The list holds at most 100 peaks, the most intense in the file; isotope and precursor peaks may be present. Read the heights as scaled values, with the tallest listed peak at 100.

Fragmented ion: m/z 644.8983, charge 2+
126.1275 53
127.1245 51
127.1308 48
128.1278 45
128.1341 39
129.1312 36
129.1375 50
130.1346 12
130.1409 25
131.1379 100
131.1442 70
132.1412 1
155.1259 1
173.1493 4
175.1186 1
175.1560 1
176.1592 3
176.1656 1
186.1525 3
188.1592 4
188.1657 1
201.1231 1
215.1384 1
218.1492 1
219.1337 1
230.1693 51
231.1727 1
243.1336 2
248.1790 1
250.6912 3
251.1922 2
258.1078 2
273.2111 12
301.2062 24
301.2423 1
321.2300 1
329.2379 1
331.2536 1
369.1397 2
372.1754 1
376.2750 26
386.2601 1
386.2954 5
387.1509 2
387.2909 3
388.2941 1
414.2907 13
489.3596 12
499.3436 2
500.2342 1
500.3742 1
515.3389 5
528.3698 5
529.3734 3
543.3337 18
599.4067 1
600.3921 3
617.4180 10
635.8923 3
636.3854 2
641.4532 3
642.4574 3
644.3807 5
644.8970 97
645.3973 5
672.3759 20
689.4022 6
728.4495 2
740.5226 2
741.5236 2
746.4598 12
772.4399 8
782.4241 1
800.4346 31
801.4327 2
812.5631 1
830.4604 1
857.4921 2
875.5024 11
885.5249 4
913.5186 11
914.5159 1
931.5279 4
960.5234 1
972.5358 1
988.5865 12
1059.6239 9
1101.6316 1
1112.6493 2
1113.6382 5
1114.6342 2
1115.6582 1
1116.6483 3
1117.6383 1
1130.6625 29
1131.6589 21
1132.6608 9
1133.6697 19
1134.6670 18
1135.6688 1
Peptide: (tmt)-ALEEQLK(tmt) [0.70]; (tmt)-LAEEQLK(tmt) [0.05]; something unlisted [0.25]
Neutral mass: 1287.782 Da
Peak assignments for the first candidate: 126.1275 [reporter ion]; 127.1245 [reporter ion]; 127.1308 [reporter ion]; 128.1278 [reporter ion]; 128.1341 [reporter ion]; 129.1312 [reporter ion]; 129.1375 [reporter ion]; 130.1346 [reporter ion]; 130.1409 [reporter ion]; 131.1379 [reporter ion]; 131.1442 [reporter ion]; 132.1412 [reporter ion 13C]; 215.1384 [internal LE-CO]; 230.1693 [intact tag]; 231.1727 [intact tag 13C]; 243.1336 [internal LE]; 258.1078 [internal EQ]; 273.2111 [a1]; 301.2062 [b1]; 369.1397 [internal EEQ-H2O]; 372.1754 [internal LEE]; 376.2750 [y1]; 386.2954 [a2]; 387.1509 [internal EEQ]; 414.2907 [b2]; 489.3596 [y2]; 500.2342 [internal LEEQ]; 515.3389 [a3]; 543.3337 [b3]; 599.4067 [y3-H2O]; 600.3921 [y3-NH3]; 617.4180 [y3]; 635.8923 [parent-H2O^2]; 636.3854 [parent-NH3^2]; 644.3807 [a4]; 644.8970 [parent^2]; 645.3973 [parent^2 13C]; 672.3759 [b4]; 728.4495 [y4-H2O]; 746.4598 [y4]; 772.4399 [a5]; 782.4241 [b5-H2O]; 800.4346 [b5]; 801.4327 [b5 13C]; 857.4921 [y5-H2O]; 875.5024 [y5]; 885.5249 [a6]; 913.5186 [b6]; 914.5159 [b6 13C]; 988.5865 [y6]

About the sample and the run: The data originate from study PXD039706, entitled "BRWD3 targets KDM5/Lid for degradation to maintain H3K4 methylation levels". Sample: Drosophila melanogaster. The study asks how the Cul4-DDB1 substrate receptor BRWD3 controls H3K4 methylation in Drosophila. Anti-HA immunoprecipitates from embryos expressing BRWD3-HA and from Oregon-R control embryos (three biological replicates each) were TMT-labelled, pooled and analysed together to find BRWD3 interactors. Sample details: material: embryos; time: 18-24 h after egg laying; extract: anti-HA immunoprecipitation; mixed conditions: BRWD3-HA IP and Oregon-R control IP, 3 replicates each. The proteins had been digested by trypsin. Mass spectrometer Orbitrap Fusion, fragmentation HCD.